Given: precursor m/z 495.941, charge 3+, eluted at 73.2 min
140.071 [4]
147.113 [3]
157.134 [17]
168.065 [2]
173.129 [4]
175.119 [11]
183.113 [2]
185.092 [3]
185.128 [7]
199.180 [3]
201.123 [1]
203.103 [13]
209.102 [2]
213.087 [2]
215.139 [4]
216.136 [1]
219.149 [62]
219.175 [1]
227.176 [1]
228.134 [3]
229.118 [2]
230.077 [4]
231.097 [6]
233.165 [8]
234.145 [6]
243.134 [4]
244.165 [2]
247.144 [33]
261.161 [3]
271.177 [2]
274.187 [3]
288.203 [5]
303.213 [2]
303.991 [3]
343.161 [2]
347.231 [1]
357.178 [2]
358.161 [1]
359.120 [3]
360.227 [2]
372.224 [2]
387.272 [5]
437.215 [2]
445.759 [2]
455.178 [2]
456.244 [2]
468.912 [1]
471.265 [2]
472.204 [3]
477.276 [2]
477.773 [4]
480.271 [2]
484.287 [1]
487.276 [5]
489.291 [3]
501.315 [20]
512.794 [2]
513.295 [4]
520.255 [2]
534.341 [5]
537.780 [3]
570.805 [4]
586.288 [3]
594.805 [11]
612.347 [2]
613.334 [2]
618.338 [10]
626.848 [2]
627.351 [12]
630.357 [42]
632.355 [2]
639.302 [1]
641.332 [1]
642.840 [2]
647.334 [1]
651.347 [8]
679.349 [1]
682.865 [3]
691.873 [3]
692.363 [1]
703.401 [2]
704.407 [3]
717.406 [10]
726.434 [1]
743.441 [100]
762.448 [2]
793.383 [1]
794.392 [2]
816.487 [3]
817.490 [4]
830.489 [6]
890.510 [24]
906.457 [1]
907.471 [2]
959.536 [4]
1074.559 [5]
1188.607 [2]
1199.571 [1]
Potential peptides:
1. ALINDELVEWKR (prob. 99%)
PTMs: none; Share of listed intensity explained: 18%; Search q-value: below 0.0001; Protein: Signal transducer and activator of transcription (STAT1, A0A3Q1ME65); Location: 298-309; Neutral mass: 1484.801 Da; Residues the ladder does not order: A1-L2
Peak assignments:
* 175.119 = y(1)
* 303.213 = y(2)
* 489.291 = y(3)
* 618.338 = y(4)
* 717.406 = y(5)
* 830.489 = y(6)
* 959.536 = y(7)
* 480.271 = y(7)++
* 1074.559 = y(8)
* 537.780 = y(8)++
* 1188.607 = y(9)
* 594.805 = y(9)++
* 651.347 = y(10)++
* 185.128 = b(2)
* 471.265 = y(7)-H2O++
* 586.288 = y(9)-NH3++
* 642.840 = y(10)-NH3++
* 639.302 = b(6)-NH3
* 157.134 = a(2)
Apparently also in the isolation window: VFLENVIR (2+, m/z 495.29): b(2) 247.144, y(2) 288.203, b(3) 360.227, y(3) 387.272, y(4) 501.315, y(5) 630.357, y(6) 743.441, y(7) 890.510

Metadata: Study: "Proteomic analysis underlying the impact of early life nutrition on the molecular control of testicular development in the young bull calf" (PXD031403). The sample was sourced from Bos taurus. The sample: material: testes parenchyma. Digestion of the proteins employed trypsin. Acquisition details: instrument Q Exactive, fragmentation HCD.